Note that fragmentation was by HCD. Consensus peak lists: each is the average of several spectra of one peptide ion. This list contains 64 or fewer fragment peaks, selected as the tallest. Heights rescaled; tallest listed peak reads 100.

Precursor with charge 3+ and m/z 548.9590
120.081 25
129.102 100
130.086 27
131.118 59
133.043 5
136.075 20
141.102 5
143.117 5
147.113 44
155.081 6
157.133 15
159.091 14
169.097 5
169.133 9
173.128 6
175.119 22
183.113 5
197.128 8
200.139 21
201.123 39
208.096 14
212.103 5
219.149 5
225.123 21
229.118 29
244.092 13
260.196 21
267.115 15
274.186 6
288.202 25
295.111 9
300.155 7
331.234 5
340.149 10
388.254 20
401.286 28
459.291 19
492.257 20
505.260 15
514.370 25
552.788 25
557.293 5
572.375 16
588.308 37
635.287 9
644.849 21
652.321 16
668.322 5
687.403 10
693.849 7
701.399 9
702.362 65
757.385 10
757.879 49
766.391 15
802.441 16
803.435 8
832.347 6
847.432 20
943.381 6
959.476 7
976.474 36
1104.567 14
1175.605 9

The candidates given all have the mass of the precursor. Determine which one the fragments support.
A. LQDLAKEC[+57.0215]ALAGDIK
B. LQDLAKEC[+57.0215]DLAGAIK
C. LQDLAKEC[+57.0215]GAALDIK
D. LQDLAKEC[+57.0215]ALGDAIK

Pick B, LQDLAKEC[+57.0215]DLAGAIK.

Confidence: high
Ion assignments: y1-H2O = 129.102; y1-NH3 = 130.086; imm. C(cam) = 133.043; y1 = 147.113; internal-AK = 200.139; internal-DL-CO = 201.123; b2-NH3 = 225.123; internal-DL = 229.118; internal-QD = 244.092; y2 = 260.196; internal-DLA = 300.155; y3 = 331.234; b3-NH3 = 340.149; y4 = 388.254; y5 = 459.291; y10++ = 552.788; y6 = 572.375; y11++ = 588.308; y12++ = 644.849; y7 = 687.403; y13-NH3++ = 693.849; y13++ = 702.362; y14-H2O++ = 757.385; y14-NH3++ = 757.879; y14++ = 766.391; y8 = 847.432; y9 = 976.474; y10 = 1104.567; y11 = 1175.605